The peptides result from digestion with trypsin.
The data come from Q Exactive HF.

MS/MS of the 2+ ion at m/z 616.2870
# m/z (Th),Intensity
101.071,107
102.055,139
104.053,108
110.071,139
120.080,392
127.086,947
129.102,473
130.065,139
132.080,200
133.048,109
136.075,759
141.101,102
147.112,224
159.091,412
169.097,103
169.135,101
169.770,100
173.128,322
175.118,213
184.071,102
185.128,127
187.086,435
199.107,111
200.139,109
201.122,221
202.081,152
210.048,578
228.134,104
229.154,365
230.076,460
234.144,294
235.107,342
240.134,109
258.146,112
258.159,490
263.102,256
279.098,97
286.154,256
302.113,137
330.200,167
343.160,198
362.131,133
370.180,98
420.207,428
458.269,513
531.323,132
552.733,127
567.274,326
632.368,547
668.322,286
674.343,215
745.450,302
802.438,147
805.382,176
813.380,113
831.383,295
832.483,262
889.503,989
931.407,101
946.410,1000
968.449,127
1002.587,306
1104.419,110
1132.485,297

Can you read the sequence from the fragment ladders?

Precursor (2+) at m/z 616.2870: neutral mass 1230.559 Da.

y ladder, read from the C-terminal end, beginning with water plus a proton (19.018):
y1 147.112: +128.094 = K
y2 234.144: +87.032 = S
y(n) 420.207: +186.063 = tentatively W, or A + D, or E + G, order unknown
y(n) 567.274: +147.067 = F
y(n) 668.322: +101.048 = T
y(n) 831.383: +163.061 = Y
y(n) 946.410: +115.027 = D
y(n) 1132.485: +186.075 = W
Remaining mass between the last y ion and MH+: 99.08 = V

Together the steps give VWDYTF[186.063 Da]SK, with each open stretch written as its mass.

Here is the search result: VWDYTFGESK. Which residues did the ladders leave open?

186.063: GE, 186.064 by calculation
The whole peptide comes to 1230.556 Da, against 1230.559 measured.

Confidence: 0.99
Fragment ions: {"immonium E": 102.055, "immonium F": 120.080, "y1-H2O": 129.102, "immonium Y": 136.075, "y1": 147.112, "immonium W": 159.091, "y2": 234.144, "a2": 258.159, "b2": 286.154, "y4": 420.207, "y5": 567.274, "y6": 668.322, "y7-H2O": 813.380, "y7": 831.383, "y8": 946.410, "y9": 1132.485}